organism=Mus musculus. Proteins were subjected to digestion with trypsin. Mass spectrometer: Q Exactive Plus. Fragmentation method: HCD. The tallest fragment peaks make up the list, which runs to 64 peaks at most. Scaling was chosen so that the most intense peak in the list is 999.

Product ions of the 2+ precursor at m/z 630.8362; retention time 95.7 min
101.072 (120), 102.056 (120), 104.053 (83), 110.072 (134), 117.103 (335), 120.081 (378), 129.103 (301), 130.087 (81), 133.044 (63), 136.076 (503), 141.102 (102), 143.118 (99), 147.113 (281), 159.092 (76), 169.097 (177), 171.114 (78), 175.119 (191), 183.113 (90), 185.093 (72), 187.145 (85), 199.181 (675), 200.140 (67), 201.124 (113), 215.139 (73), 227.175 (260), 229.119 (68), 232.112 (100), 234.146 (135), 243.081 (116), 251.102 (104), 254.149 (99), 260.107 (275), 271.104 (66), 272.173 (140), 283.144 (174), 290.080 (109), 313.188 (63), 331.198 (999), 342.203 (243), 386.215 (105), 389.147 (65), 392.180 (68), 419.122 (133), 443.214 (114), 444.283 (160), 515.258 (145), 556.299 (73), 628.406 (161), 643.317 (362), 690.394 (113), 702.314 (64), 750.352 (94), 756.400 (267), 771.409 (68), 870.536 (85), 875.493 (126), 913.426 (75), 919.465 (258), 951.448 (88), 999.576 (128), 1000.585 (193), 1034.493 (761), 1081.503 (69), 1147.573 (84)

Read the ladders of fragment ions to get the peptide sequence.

The precursor ion (m/z 630.8362, charge 2+) has a neutral mass of 1259.658 Da.

In the y series, reading runs from the C-terminus and begins at water plus a proton (19.018):
y1 175.119: +156.101 = R
y2 272.173: +97.054 = P
y3 386.215: +114.042 = N
y4 515.258: +129.043 = E
y5 643.317: +128.059 = Q
y6 756.400: +113.083 = L/I
y7 919.465: +163.065 = Y
y8 1034.493: +115.028 = D
y9 1147.573: +113.080 = L/I
Between the last y ion and the whole peptide (MH+): 113.09 = L/I

b series (read from the N-terminus; start 1.007, a proton):
b2 227.175: +226.168 = a mass that would fit L/I + L/I
b3 342.203: +115.028 = D

Result: LLDYLQENPR, 1259.651 Da (calculated). The ladders do not distinguish L from I.

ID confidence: confident, 99%
What each peak is:
101.072 immonium Q
102.056 immonium E
136.076 immonium Y
175.119 y1
199.181 a2
227.175 b2
272.173 y2
342.203 b3
386.215 y3
392.180 int LDY
515.258 y4
643.317 y5
756.400 y6
919.465 y7
1034.493 y8
1147.573 y9